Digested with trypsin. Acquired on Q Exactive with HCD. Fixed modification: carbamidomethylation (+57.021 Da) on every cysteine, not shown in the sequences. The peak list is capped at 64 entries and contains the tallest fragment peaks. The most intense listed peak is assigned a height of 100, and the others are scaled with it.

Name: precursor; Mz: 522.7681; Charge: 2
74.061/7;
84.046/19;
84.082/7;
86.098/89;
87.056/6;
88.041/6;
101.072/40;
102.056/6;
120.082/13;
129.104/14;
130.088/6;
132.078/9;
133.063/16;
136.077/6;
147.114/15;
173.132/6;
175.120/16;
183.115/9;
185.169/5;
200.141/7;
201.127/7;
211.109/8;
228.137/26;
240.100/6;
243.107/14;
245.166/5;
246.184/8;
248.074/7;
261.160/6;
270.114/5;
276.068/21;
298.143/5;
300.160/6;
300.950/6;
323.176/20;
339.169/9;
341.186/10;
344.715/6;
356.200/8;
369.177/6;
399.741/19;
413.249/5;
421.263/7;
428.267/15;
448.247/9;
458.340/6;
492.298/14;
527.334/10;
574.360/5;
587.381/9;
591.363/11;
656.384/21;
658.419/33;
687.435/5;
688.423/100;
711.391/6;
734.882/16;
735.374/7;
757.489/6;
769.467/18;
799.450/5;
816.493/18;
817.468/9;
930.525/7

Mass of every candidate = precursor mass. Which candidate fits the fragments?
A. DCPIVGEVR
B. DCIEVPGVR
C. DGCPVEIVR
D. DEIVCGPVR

Pick B, DCIEVPGVR.

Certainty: 0.99
Ion assignments: 84.05: imm(E-18), 86.10: imm(L/I), 88.04: a1, 102.06: imm(E), 175.12: y1, 248.07: a2, 276.07: b2, 428.27: y4, 527.33: y5, 656.38: y6, 769.47: y7